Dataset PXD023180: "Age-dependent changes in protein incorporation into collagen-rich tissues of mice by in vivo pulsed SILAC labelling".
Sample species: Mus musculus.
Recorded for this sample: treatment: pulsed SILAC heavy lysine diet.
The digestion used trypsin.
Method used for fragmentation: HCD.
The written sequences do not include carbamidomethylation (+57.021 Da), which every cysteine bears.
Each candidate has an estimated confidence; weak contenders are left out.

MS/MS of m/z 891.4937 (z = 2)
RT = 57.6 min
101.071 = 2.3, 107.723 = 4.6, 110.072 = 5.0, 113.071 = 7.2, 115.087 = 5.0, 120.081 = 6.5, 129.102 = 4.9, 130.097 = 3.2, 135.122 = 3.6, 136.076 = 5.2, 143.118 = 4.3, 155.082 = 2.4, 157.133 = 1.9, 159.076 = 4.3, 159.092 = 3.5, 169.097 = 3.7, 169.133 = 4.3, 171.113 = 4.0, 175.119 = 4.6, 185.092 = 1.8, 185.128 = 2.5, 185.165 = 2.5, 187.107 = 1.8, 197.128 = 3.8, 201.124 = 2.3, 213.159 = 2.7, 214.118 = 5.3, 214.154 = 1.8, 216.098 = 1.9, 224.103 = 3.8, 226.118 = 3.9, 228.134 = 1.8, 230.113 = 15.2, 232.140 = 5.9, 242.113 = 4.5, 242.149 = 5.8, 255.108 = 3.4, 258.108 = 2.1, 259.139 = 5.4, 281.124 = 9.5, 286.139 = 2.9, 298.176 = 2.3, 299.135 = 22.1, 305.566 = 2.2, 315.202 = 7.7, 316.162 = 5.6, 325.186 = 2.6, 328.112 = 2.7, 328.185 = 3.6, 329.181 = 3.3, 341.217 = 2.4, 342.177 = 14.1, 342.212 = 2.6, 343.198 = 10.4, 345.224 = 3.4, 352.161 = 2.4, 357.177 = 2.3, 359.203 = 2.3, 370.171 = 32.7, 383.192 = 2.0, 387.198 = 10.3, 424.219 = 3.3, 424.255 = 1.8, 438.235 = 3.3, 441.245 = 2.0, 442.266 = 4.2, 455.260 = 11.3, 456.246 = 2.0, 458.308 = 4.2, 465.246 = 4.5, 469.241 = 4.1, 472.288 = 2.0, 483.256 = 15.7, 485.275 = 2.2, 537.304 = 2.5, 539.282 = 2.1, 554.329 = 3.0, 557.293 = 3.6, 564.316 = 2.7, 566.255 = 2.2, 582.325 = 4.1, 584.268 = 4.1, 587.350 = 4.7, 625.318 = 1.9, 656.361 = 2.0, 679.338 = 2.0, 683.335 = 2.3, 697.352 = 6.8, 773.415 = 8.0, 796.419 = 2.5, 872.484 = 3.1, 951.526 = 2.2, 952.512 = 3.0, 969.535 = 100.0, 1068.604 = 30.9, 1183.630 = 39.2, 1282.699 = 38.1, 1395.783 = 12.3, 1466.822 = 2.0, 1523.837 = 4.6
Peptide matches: {"R[Deamidated]TGAIVDVPVGEELLGR": 0.90}
Monoisotopic mass: 1780.9683 Da; Precursor error: +2.5 ppm; Bond coverage: 14 of 16; Protein match: ATP synthase F(1) complex subunit alpha, mitochondrial (Atp5f1a, Q03265); Order not shown by the fragments: R1-T2, G11-E12
Explained peaks: a1 (130.097), internal-LG-28 (143.118), internal-AI-28 (157.133), internal-TG (159.076), internal-VP-28 (169.133), internal-LG (171.113), y1 (175.119), internal-AI (185.128), internal-IV-28 (185.165), internal-VP (197.128), internal-IV (213.159), internal-TGA (230.113), y2 (232.140), b2-17 (242.113), internal-GAI (242.149), b2 (259.139), internal-VGE (286.139), b3-17 (299.135), b3 (316.162), internal-IVD (328.185), internal-GAIV (341.217), internal-TGAI (343.198), y3 (345.224), a4 (359.203), b4-17 (370.171), internal-PVGE (383.192), b4 (387.198), y4 (458.308), b5-17 (483.256), y9^2+ (485.275), b6-17 (582.325), y5 (587.350), internal-PVGEEL (625.318), b7-17 (697.352), y7 (773.415), b8-17 (796.419), y8 (872.484), y9-18 (951.526), y9-17 (952.512), y9 (969.535), y10 (1068.604), y11 (1183.630), y12 (1282.699), y13 (1395.783), y14 (1466.822), y15 (1523.837)